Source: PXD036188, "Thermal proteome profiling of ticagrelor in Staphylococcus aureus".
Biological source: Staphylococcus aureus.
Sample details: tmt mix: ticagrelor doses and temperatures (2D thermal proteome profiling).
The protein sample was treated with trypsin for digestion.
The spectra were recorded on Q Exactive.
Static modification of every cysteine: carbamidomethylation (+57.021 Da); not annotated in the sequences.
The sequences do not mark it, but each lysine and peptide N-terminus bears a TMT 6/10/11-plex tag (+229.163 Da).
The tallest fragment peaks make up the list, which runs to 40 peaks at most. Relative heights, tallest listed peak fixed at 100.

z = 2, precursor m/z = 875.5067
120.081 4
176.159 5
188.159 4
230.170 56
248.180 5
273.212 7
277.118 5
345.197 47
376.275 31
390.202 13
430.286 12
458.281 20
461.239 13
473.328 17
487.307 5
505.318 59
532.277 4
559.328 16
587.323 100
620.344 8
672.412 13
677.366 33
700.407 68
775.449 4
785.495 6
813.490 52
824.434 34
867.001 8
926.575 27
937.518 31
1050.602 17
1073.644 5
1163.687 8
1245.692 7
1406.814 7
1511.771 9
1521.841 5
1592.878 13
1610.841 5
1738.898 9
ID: DLEIILFGDEK [99%]
Modifications: only the fixed ones | Chemical formula: C75[13C]8H134N14[15N]2O24 | Calculated monoisotopic mass: 1748.9966 Da | Mass error: +1.3 ppm | Explained intensity: 83% | Neutral mass: 1748.999 Da
Peak assignments:
  587.32 b3
  700.41 b4
  505.32 y2
  230.17 intact tag
  813.49 b5
  345.20 b1
  824.43 y5
  677.37 y4
  376.28 y1
  937.52 y6
  926.58 b6
  458.28 b2
  1050.60 y7
  559.33 a3
  672.41 a4
  430.29 a2
  1163.69 y8
  620.34 y3
  1245.69 b9
  785.50 a5
  487.31 y2-H2O
  1073.64 b7
  120.08 immonium F